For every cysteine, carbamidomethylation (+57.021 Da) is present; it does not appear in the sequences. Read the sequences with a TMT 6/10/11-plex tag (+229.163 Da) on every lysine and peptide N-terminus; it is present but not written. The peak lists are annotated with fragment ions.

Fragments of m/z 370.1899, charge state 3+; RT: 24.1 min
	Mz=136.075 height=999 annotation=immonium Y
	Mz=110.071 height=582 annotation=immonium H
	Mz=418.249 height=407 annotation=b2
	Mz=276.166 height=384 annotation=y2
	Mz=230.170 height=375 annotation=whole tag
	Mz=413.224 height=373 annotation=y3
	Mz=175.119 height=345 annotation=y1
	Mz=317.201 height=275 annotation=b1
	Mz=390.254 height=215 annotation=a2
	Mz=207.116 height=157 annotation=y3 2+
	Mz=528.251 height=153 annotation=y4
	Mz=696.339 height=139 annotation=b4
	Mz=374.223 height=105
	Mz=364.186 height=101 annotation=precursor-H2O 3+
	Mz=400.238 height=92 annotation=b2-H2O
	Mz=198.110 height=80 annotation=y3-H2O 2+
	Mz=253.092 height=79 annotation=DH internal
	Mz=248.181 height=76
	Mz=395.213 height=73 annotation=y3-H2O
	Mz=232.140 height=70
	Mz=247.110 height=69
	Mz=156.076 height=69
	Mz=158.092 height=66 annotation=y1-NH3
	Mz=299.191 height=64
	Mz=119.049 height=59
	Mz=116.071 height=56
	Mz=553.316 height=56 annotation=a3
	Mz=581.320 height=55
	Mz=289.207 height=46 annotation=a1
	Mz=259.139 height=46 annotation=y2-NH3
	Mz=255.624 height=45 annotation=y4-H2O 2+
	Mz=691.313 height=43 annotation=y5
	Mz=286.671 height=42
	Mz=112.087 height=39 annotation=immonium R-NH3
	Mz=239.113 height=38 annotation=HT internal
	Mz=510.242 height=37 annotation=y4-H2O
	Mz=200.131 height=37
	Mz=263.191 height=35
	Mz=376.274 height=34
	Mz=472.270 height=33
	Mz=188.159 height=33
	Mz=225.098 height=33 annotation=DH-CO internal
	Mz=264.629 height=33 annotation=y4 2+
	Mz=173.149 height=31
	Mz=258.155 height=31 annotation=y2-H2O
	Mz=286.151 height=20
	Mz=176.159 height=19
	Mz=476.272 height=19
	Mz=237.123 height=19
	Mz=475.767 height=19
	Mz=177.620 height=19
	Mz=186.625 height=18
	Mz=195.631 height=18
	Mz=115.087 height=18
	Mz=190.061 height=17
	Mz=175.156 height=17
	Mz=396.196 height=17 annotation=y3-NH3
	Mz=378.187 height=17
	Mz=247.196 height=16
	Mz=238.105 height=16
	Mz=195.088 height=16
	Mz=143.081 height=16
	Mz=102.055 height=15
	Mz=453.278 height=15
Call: STYDHTR
Posterior probability: 99%
Other possibilities: none
Elemental formula: C44[13C]4H74N13[15N]O16
Calculated monoisotopic mass: 1107.5512 Da
Precursor error: -3.0 ppm
Intensity explained: 82%
Backbone bonds with an ion: 6 of 6
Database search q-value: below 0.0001
Species: Mus musculus
Precursor neutral mass: 1107.548 Da
Order taken from the database: none

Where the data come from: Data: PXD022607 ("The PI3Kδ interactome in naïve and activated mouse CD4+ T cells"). Sample origin: Mus musculus. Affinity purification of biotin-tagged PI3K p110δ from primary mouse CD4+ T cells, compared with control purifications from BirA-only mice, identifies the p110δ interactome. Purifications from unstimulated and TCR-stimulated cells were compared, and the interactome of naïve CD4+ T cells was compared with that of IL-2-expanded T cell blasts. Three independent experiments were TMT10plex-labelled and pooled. Sample conditions: material: CD4+ T cell blasts; extract: streptavidin affinity purification; mixed: p110δ-AviTag vs control pull-down, unstimulated vs TCR-stimulated. Proteolysis: trypsin. Note that the data were acquired on Q Exactive Plus with HCD fragmentation.